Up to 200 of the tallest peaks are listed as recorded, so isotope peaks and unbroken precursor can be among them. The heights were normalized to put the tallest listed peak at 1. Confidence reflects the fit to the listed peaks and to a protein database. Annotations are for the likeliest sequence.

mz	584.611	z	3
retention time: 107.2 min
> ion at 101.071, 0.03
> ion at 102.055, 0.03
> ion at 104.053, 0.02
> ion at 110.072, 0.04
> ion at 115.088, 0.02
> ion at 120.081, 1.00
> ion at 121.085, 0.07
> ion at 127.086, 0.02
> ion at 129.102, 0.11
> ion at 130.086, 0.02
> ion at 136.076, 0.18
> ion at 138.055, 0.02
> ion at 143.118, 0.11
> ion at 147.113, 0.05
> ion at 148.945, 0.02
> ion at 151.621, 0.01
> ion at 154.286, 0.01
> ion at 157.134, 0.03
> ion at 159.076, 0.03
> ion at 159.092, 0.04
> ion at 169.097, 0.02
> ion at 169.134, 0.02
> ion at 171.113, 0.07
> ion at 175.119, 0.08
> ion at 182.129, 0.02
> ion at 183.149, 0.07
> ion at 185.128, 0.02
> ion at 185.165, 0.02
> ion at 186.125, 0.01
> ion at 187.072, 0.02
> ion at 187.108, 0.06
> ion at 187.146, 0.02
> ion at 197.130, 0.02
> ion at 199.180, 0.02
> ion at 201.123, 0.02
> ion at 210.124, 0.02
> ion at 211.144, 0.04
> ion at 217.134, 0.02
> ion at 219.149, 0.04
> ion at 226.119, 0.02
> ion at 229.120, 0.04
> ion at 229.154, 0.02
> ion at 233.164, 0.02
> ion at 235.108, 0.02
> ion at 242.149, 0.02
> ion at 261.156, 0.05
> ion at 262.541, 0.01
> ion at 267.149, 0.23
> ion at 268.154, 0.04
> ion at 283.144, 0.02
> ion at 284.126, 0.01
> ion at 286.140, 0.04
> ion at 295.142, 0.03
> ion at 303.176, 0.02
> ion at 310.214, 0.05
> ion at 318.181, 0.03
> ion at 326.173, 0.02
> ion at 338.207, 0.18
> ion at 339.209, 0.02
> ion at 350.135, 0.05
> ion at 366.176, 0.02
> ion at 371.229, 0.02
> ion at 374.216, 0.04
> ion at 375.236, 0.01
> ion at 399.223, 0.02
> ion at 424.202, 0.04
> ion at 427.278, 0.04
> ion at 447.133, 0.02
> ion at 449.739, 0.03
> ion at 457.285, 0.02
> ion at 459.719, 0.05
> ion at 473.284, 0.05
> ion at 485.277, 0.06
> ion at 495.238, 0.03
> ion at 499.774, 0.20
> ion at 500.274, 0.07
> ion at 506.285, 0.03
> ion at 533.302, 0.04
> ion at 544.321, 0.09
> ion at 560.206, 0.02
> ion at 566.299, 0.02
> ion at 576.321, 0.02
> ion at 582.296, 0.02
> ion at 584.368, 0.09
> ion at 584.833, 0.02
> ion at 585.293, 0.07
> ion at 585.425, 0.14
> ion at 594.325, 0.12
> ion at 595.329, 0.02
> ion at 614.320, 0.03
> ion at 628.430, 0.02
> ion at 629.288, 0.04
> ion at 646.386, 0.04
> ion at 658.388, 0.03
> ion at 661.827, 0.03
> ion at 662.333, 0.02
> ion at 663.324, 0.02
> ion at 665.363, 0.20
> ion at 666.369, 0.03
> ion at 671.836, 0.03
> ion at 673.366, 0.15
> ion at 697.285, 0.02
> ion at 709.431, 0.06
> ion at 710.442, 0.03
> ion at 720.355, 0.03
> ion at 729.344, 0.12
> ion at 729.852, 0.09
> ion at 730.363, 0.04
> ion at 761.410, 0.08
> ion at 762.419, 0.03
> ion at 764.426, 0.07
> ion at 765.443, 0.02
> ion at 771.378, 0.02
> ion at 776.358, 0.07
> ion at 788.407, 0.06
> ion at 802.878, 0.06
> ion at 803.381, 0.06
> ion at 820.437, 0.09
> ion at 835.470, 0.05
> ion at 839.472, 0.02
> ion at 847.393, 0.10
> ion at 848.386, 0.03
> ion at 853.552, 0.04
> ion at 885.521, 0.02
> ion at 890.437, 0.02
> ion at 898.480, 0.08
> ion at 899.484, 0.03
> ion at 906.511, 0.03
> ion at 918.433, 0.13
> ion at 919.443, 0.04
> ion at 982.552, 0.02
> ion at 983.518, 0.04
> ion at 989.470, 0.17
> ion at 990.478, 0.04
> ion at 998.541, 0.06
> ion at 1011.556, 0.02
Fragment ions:
ion	m/z
y1	175.119
y3	375.236
y5	533.302
y6	646.386
y7	761.410
y8	898.480
y8++	449.739
y9	1011.556
y9++	506.285
y11++	614.320
y12++	671.836
y13++	729.344
y14++	802.878
b2	295.142
y12-NH3++	663.324
a2	267.149
internal LHD	366.176
internal DDSE	447.133
E immonium	102.055
H immonium	110.072
F immonium	120.081
F immonium M+1	121.085
a2 M+1	268.154
y13++ M+1	729.852
y7 M+1	762.419
y14++ M+1	803.381
y8 M+1	899.484
Putative peptide: FFDDSELHDLASSIR, 99%
Modifications: none
Formula: C77H114N20O27
Theoretical neutral mass: 1750.8162 Da
Explained intensity: 32%
Bond coverage: 11 of 14
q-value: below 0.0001
Order not shown by the fragments: S5-E6, A11-S12, S13-I14
Probably co-isolated: LREDDFAAAVAGYLNK (3+), giving y1 147.113, y2 261.156, y5 594.325, b5 629.288, y6 665.363, y7 764.426, b6 776.358, y8 835.470, b7 847.393, b8 918.433, b9 989.470

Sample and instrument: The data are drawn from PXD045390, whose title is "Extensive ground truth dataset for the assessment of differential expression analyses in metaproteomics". Digestion enzyme: trypsin. Note that the data were acquired on Orbitrap Exploris 480 with HCD fragmentation.